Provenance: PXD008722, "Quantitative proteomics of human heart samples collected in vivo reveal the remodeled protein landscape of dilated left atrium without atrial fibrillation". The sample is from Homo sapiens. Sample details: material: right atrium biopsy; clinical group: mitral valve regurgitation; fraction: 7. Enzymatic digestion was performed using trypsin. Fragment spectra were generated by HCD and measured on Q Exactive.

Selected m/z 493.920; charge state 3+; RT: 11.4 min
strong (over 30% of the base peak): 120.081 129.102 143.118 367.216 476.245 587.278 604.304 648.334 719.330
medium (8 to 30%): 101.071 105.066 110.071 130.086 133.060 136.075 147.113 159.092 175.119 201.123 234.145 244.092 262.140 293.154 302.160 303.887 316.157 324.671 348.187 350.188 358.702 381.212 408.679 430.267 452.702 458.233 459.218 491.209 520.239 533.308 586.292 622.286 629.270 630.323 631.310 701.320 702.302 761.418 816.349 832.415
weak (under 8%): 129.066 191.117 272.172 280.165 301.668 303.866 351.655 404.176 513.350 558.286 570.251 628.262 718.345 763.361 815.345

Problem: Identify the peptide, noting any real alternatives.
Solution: {"KKEFDIN[+0.9840]QQNSK": 0.98}

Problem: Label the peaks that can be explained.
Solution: y1 (147.11) | y2 (234.15) | y3 (348.19) | y4 (476.25) | y5 (604.30) | y6 (719.33) | y7 (832.42) | b2²⁺ (129.10) | b4 (533.31) | b5 (648.33) | b5²⁺ (324.67) | b6 (761.42) | b6²⁺ (381.21) | y1-NH3 (130.09) | y4-H2O (458.23) | y4-NH3 (459.22) | y5-H2O (586.29) | y5-NH3 (587.28) | y6-H2O (701.32) | y6-NH3 (702.30) | y6-NH3²⁺ (351.66) | b5-H2O (630.32) | b5-NH3 (631.31) | b5-NH3²⁺ (316.16) | internal-N[+0.9840]Q (244.09) | internal-KEFD (520.24) | Imm-Q (101.07) | Imm-F (120.08)

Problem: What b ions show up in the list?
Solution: b2, b4, b5 and b6.

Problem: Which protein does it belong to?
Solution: Myosin-6 (MYH6, P13533), residues 1084 to 1095.

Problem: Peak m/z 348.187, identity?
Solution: You are looking at y3 at m/z 348.187, which corresponds to the last 3 residues (NSK), charge 1+.

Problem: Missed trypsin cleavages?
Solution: 2 (after K1 and K2).